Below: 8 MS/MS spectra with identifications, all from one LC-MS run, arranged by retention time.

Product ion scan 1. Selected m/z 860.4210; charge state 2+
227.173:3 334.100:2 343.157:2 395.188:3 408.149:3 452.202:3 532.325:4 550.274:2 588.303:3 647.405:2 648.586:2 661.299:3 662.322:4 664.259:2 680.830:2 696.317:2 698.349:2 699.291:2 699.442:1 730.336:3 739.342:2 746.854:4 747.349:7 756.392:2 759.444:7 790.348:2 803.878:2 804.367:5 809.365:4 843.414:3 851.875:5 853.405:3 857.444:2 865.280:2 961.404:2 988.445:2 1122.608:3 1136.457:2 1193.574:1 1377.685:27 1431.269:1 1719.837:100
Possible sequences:
#1 LNDPSGDFDNLGATKR (confidence 0.90)
Fragment ions:
1719.837: p+
1377.685: y13+
759.444: y7+
532.325: y5+
746.854: y14++
588.303: y11-H2O++
680.830: y13-NH3++
699.291: b7+
857.444: y8-NH3+
803.878: y15++
343.157: b3+
961.404: b9+
1193.574: y11+

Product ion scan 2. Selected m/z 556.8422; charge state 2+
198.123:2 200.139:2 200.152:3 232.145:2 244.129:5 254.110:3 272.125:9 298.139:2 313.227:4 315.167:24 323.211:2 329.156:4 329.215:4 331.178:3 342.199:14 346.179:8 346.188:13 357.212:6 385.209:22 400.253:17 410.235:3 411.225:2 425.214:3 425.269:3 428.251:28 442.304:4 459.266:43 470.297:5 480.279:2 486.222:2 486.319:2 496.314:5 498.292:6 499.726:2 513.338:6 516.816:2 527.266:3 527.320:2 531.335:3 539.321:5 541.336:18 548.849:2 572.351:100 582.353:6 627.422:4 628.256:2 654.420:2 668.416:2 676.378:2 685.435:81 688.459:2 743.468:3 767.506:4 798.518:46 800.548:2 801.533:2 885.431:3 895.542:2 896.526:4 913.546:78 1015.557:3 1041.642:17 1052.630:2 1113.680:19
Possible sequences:
#1 AKDLIILNGR (confidence 0.99)
Fragment ions:
572.351: y5+
685.435: y6+
913.546: y8+
798.518: y7+
459.266: y4+
428.251: b4+
315.167: b3+
541.336: b5+
400.253: a4+
1041.642: y9+
346.179: y3+
513.338: a5+
357.212: int KDL
244.129: int KD
470.297: int KDLI
767.506: b7+
896.526: y8-NH3+
329.156: y3-NH3+
410.235: b4-H2O+
654.420: b6+
298.139: b3-NH3+
668.416: y6-NH3+
895.542: y8-H2O+
200.139: b2+
411.225: b4-NH3+

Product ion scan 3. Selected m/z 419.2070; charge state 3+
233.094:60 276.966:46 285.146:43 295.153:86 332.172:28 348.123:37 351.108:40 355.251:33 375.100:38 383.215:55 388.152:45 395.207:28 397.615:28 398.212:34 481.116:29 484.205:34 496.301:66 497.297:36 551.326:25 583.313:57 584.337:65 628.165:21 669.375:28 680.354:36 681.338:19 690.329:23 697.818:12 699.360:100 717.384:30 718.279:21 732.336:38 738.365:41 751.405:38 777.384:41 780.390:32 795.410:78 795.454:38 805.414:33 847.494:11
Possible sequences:
#1 TMDIPDSLAHR (confidence 0.99)
Fragment ions:
295.153: y2-NH3+
795.410: y7+
496.301: y4+
233.094: b2+
383.215: y3+
348.123: b3+
680.354: y6-H2O+
398.212: y7++
681.338: y6-NH3+

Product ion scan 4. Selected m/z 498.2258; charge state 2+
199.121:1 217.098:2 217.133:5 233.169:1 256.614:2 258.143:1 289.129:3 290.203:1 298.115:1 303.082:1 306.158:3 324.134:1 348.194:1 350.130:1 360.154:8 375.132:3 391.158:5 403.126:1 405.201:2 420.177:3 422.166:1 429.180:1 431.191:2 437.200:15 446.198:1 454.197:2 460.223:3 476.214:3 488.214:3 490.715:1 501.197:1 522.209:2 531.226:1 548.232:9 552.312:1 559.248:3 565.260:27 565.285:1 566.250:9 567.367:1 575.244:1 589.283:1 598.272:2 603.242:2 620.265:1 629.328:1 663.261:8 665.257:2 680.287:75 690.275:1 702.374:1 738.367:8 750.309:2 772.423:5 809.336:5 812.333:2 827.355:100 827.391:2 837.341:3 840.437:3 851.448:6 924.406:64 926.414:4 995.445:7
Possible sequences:
#1 APFDQMMR (confidence 0.99)
Fragment ions:
827.355: y6+
680.287: y5+
924.406: y7+
565.260: y4+
437.200: y3+
548.232: y4-NH3+
360.154: int PFD
663.261: y5-NH3+
995.445: p+
809.336: y6-H2O+
488.214: int PFDQ
559.248: b5+
375.132: int DQM
306.158: y2+
420.177: y3-NH3+
289.129: y2-NH3+
454.197: y7-NH3++
431.191: b4+

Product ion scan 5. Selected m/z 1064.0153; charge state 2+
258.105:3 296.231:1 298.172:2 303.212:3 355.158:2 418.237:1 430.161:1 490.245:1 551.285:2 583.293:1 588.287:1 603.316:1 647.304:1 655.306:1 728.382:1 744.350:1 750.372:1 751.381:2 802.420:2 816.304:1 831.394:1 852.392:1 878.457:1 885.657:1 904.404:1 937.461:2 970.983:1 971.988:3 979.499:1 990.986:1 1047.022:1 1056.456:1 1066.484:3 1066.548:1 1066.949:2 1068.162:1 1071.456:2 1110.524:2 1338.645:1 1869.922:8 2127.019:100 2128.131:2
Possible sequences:
#1 GEAPIYSADLTMGANFADRK (confidence 0.90)
Fragment ions:
2127.019: p+
1869.922: y17+
303.212: y2+
258.105: b3+
1110.524: y10+
355.158: b4+
970.983: y18++
904.404: b9+
418.237: y3+
878.457: y8+
603.316: y11-H2O++
1338.645: y12+

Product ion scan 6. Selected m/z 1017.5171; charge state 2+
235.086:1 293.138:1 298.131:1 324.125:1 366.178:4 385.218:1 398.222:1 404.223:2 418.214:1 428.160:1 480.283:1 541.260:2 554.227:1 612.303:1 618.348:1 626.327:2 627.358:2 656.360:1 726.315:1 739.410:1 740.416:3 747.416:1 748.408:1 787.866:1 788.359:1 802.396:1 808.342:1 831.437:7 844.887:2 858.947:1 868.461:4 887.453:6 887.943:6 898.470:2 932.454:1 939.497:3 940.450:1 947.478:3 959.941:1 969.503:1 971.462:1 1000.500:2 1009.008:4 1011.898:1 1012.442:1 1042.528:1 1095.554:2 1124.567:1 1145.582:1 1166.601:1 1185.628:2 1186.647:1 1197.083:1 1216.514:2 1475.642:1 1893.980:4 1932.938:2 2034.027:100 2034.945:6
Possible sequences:
#1 LFHDLLEAQGYETLQTR (confidence 0.90)
Fragment ions:
2034.027: p+
887.453: y15++
868.461: b7+
1009.008: p-NH3++
939.497: b8+
626.327: b5+
404.223: y3+
1095.554: y9+
1124.567: b10+
739.410: b6+
618.348: y5+
398.222: b3+
1166.601: y10+

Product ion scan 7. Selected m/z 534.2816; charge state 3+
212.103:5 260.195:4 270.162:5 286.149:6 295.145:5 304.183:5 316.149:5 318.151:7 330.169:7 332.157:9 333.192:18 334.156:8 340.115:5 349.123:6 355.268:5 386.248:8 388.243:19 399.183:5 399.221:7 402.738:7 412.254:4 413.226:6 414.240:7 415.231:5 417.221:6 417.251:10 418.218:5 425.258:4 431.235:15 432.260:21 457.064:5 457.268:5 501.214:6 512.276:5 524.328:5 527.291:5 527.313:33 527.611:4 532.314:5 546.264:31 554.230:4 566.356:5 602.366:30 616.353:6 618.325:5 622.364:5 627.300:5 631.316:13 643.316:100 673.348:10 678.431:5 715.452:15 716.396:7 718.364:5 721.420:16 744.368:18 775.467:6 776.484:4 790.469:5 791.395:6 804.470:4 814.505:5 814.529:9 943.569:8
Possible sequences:
#1 LSMIVEALTPDGAQR (confidence 0.90)
Fragment ions:
643.316: y6+
546.264: y5+
744.368: y7+
431.235: y4+
673.348: b6+
332.157: b3+
413.226: y4-H2O+
286.149: y2-NH3+

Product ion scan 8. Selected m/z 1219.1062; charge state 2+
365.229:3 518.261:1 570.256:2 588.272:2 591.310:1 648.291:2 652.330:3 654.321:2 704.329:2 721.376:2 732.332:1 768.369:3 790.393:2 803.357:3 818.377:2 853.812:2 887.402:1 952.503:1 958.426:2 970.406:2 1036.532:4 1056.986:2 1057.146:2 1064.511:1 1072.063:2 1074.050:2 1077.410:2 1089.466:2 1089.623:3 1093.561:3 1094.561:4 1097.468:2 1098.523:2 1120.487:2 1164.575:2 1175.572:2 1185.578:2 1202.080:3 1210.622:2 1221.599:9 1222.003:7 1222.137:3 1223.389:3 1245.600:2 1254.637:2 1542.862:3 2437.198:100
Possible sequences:
#1 GM(+15.99)GLLDEATANLAAGGVLDGETAFK (confidence 0.90)
Fragment ions:
2437.198: p+
1036.532: y10+
1094.561: y11+ isotope
652.330: y6+
803.357: b8+
1093.561: y11+
704.329: a7+
1164.575: y12+
1089.466: b11+
732.332: b7+

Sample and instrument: The sample derives from Caulobacter vibrioides NA1000. The sample: strain: NA1000; material: whole cells. The digest was prepared with trypsin. The experiment used timsTOF Pro as its mass spectrometer.